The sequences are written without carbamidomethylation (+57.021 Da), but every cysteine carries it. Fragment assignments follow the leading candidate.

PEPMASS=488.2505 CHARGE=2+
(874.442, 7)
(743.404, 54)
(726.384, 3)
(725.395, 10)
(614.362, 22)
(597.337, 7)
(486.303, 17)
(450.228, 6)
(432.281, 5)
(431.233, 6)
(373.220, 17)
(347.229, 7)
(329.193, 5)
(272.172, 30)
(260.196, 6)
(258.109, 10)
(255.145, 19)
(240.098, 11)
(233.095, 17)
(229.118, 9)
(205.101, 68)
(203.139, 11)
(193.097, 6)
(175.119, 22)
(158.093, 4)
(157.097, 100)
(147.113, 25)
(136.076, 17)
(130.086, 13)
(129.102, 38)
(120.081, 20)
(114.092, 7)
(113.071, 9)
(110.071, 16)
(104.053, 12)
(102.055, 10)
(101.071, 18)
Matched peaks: 175.119 -> y1 +R; 272.172 -> y2 +P; 373.220 -> y3 +T; 486.303 -> y4 +L; 614.362 -> y5 +Q; 743.404 -> y6 +E; 874.442 -> y7 +M; 233.095 -> b2 +TM; 158.093 -> y1-NH3; 255.145 -> y2-NH3; 597.337 -> y5-NH3; 725.395 -> y6-H2O; 726.384 -> y6-NH3; 205.101 -> a2; 240.098 -> int. EQ-H2O; 258.109 -> int. EQ; 101.071 -> Imm-Q; 102.055 -> Imm-E; 104.053 -> Imm-M
Best match: TMEQLTPR (prob. 99%)
Chemical formula: C40H70N12O14S
Monoisotopic mass: 974.4855 Da
Error: +1.0 ppm
Backbone bonds with an ion: 7 of 7
Protein match: Apolipoprotein B (APOB, A0A3Q2HRX3)
Observed mass: 974.486 Da
Order not fixed by the main ion series: none

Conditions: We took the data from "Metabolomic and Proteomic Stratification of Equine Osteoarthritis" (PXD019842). organism=Equus caballus. Sample details: material: synovial fluid; extract: ProteoMiner depleted. enzyme=trypsin. For these measurements the instrument was Q Exactive.